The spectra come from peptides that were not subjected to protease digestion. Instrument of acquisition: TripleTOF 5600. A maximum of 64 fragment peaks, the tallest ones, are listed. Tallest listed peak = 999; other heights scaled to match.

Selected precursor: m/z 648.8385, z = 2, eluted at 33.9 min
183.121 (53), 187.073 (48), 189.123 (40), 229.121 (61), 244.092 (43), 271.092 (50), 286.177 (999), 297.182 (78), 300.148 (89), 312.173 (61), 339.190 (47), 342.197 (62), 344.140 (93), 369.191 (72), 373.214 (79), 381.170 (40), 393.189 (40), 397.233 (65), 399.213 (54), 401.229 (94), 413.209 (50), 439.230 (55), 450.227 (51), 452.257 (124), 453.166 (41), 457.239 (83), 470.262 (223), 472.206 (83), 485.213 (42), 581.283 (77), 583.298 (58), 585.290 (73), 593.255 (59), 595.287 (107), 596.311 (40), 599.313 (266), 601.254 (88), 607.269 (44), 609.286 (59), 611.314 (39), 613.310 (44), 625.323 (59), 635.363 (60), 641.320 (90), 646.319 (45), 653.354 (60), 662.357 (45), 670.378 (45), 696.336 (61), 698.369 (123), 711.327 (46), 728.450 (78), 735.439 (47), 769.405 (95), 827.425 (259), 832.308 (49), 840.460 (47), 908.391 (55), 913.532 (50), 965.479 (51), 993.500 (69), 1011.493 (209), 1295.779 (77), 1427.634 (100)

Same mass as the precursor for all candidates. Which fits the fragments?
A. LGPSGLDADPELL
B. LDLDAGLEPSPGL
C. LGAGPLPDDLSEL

Choose B, LDLDAGLEPSPGL. Matches among the b and y ions: 0 for A, 14 for B and 0 for C.

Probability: 99%
Interpreted peaks: 189.123 y2, 286.177 y3, 373.214 y4, 470.262 y5, 599.313 y6, 769.405 y8, 840.460 y9, 229.121 b2, 342.197 b3, 457.239 b4, 585.290 b6, 698.369 b7, 827.425 b8, 1011.493 b10, 452.257 y5-H2O, 581.283 y6-H2O, 439.230 b4-H2O, 993.500 b10-H2O, 670.378 a7, 187.073 internal-DA, 244.092 internal-DAG